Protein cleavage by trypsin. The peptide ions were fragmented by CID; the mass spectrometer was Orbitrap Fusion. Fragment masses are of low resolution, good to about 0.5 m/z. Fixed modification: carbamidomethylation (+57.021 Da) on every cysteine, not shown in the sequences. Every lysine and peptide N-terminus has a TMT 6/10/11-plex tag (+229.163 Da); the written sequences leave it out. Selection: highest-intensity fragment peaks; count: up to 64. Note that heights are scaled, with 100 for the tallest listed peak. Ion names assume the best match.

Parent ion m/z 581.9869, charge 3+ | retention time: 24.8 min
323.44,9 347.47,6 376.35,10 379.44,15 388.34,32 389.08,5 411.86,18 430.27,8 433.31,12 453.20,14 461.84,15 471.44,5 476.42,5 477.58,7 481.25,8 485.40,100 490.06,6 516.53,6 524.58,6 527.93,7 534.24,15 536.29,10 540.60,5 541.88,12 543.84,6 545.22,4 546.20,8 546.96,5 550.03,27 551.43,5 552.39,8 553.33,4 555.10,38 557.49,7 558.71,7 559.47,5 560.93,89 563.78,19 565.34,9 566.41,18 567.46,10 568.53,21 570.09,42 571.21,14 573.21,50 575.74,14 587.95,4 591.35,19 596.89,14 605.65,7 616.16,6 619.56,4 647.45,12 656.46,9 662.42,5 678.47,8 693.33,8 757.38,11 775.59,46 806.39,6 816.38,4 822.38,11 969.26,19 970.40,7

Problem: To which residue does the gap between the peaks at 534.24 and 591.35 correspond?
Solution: Gap 57.11: glycine (G), residue mass 57.02.

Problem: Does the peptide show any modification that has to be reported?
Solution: Yes, the peptide bears oxidation on M7.

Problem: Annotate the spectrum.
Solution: 376.35 [y1]; 388.34 [y6²⁺]; 411.86 [b6²⁺]; 433.31 [y2]; 461.84 [y7²⁺]; 481.25 [b3]; 485.40 [b7²⁺]; 534.24 [y3]; 568.53 [b9-H2O²⁺]; 591.35 [y4]; 596.89 [b10-H2O²⁺]; 647.45 [b11-H2O²⁺]; 656.46 [b11²⁺]; 678.47 [y5]; 693.33 [b5]; 775.59 [y6]; 822.38 [b6]

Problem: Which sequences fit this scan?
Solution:
1. GHGVLEM[Oxidation]PSGTGK | 0.99